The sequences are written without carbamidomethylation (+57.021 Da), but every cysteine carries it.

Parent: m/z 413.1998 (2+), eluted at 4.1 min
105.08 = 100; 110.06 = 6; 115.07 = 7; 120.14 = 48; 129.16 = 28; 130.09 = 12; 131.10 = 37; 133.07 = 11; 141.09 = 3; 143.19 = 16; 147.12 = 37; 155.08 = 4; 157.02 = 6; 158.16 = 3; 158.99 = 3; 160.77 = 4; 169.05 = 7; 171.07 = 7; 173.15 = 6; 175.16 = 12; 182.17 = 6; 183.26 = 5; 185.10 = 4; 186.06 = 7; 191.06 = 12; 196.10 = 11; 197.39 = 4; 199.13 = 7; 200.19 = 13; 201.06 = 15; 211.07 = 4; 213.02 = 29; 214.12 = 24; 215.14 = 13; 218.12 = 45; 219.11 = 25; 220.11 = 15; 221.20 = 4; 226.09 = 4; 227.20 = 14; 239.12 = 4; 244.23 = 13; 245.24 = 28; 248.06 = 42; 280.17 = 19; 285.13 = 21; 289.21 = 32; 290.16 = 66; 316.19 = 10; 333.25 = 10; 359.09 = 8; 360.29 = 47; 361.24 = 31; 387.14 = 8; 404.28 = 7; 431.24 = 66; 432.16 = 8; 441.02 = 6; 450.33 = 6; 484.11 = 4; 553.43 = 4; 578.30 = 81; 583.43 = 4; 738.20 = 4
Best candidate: SCFAAAAK (confident, 99%)
Modified residues: only the fixed ones
Theoretical neutral mass: 824.3851 Da
Precursor mass error: -0.0 ppm
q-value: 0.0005
Residues the ladder does not order: S1-C2
Marked peaks: 120.14 is imm. F | 129.16 is y1-18 | 147.12 is y1 | 200.19 is y2-18 | 201.06 is y2-17 | 218.12 is y2 | 248.06 is b2 | 289.21 is y3 | 290.16 is y6(2+) | 360.29 is y4 | 404.28 is precursor-18(2+) | 431.24 is y5 | 432.16 is y5 isotope | 578.30 is y6

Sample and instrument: The peptides come from proteins digested with trypsin. The mass spectrometer was Orbitrap Fusion Lumos. Fragment m/z values are accurate only to about 0.5.